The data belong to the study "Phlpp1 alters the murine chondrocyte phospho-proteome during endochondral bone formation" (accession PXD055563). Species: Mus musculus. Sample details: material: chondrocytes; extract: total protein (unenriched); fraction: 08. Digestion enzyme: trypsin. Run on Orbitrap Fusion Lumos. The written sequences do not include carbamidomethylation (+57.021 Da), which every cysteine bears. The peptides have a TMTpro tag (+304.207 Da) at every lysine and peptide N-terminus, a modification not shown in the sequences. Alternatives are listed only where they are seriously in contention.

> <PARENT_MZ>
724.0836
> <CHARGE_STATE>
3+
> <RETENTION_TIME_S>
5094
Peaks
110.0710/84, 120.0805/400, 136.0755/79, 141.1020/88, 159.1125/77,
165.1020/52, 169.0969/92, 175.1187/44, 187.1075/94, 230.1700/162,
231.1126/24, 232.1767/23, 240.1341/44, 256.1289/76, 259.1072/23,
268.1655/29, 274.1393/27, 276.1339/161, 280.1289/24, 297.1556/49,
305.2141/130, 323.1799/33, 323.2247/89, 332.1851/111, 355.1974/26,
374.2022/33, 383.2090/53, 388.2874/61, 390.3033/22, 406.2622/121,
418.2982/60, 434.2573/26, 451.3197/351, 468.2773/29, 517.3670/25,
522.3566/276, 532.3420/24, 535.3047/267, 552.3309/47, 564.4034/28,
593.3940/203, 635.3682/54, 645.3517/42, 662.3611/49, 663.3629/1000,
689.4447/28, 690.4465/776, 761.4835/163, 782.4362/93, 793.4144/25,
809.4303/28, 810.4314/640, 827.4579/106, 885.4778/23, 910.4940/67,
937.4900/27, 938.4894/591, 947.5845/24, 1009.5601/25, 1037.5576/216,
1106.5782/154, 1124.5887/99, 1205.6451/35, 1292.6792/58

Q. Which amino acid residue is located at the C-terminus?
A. Lysine (K).

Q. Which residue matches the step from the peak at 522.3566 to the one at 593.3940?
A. A difference of 71.0374 is observed; it matches alanine (A), residue mass 71.0371.

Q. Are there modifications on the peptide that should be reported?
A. No modification to report.

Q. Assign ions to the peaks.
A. Imm-F (120.0805), internal AP-CO (141.1020), internal VS-CO (159.1125), internal AP (169.0969), internal VS (187.1075), internal APA (240.1341), internal SVS-H2O (256.1289), internal VAP (268.1655), internal SVS (274.1393), internal QF (276.1339), cleaved tag (305.2141), internal SVAP (355.1974), b1 (406.2622), y1 (451.3197), y2 (522.3566), b2 (535.3047), y3 (593.3940), a3 (635.3682), b3-H2O (645.3517), b3 (663.3629), y4 (690.4465), y5 (761.4835), a4 (782.4362), b4 (810.4314), a5 (910.4940), b5 (938.4894), y7 (947.5845), a6 (1009.5601), b6 (1037.5576), b7-H2O (1106.5782), b7 (1124.5887), b8-H2O (1205.6451), b9-H2O (1292.6792)

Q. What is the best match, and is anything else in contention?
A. TEQFQVSVSVAPAAK
Est. probability: 99%

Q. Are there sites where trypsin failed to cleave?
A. No missed sites.